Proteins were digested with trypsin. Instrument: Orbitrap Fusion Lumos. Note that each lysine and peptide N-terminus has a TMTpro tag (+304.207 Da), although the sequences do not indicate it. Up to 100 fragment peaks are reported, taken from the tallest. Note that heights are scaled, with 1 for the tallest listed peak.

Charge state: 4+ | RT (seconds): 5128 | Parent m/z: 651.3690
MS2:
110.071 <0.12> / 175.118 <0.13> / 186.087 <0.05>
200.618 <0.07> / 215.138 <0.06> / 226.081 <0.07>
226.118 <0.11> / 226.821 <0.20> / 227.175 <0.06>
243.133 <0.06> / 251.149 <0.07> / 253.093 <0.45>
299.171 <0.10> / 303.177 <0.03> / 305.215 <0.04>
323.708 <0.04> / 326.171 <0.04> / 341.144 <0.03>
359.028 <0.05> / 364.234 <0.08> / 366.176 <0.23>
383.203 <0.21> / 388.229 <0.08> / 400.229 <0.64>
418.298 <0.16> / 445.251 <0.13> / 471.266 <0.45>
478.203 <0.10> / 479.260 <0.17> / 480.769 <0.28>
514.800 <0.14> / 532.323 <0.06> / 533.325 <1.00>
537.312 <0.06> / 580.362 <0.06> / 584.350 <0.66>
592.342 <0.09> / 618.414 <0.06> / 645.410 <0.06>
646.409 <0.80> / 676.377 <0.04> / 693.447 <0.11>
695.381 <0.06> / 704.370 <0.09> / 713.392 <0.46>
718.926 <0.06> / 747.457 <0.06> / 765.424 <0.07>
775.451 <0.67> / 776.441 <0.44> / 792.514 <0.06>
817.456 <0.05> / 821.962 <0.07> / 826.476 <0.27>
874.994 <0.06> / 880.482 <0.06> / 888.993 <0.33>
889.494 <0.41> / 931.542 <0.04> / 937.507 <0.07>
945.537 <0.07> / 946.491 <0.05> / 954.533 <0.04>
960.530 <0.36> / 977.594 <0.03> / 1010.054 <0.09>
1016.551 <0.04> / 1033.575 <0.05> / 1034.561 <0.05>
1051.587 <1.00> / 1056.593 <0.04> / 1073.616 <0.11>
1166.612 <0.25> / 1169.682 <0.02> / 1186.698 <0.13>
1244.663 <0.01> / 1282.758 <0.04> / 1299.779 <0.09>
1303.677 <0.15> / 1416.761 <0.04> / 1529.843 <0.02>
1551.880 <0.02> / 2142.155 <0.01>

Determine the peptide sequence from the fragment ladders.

Taking the precursor at m/z 651.3690 with its charge of 4+, we get a neutral mass of 2601.447 Da.

We read the y series from the C-terminus, starting from water plus a proton (19.018):
y1 175.118: +156.100 = R
y2 303.177: +128.059 = Q
y3 400.229: +97.052 = P
y4 471.266: +71.037 = A
y5 584.350: +113.084 = L/I
y6 713.392: +129.042 = E
y7 826.476: +113.084 = L/I
y8 954.533: +128.057 = Q
y9 1051.587: +97.054 = P
y10 1166.612: +115.025 = D
y11 1303.677: +137.065 = H
y12 1416.761: +113.084 = L/I
y13 1529.843: +113.082 = L/I
From: last y ion; to: whole peptide (MH+); difference: 1072.61 = a gap of unknown composition

From the N-terminus, the b series, with one proton (1.007) as its origin:
b1 418.298: +417.291 = L/I with the terminal +304.21
b2 533.325: +115.027 = D
b3 646.409: +113.084 = L/I
b4 775.451: +129.042 = E
b5 889.494: +114.043 = N
b6 960.530: +71.036 = A
b7 1073.616: +113.086 = L/I
b8 1186.698: +113.082 = L/I
b9 1299.779: +113.081 = L/I
b11 1551.880: +252.101 = possibly D + H

Record: peptide LDLENAILIHDPQLELAPQR, matched; mass 2601.445 Da, calculated. Telling L from I takes more than these masses.

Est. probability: 99%
Ion assignments: 1051.587 (y9), 533.325 (b2), 646.409 (b3), 775.451 (b4), 584.350 (y5), 400.229 (y3), 713.392 (y6), 471.266 (y4), 253.093 (int(HD)), 776.441 (b11++), 889.494 (b5), 960.530 (b6), 888.993 (b13++), 826.476 (y7), 1166.612 (y10), 366.176 (int(IHD)), 383.203 (y3-NH3), 479.260 (int(LIHD)), 418.298 (b1), 1303.677 (y11), 1186.698 (b8), 175.118 (y1), 110.071 (Imm-H), 1073.616 (b7), 226.118 (int(PQ)), 478.203 (int(HDPQ)), 299.171 (int(NAI)), 1010.054 (b15++), 1299.779 (b9), 364.234 (int(LIH)), 200.618 (y3++), 821.962 (y14++), 251.149 (int(IH)), 945.537 (b14++), 765.424 (y13++), 937.507 (y8-NH3), 718.926 (b10++), 215.138 (int(LE-CO)), 747.457 (a4), 243.133 (int(LE)), 695.381 (y6-H2O), 880.482 (b13-NH3++), 227.175 (int(IL)), 618.414 (a3), 1033.575 (y9-H2O), 186.087 (int(NA)), 1034.561 (y9-NH3), 305.215 (whole tag), 1056.593 (b7-NH3), 954.533 (y8), 1416.761 (y12), 1282.758 (b9-NH3), 303.177 (y2), 341.144 (int(DPQ)), 1169.682 (b8-NH3), 1529.843 (y13), 1551.880 (b11)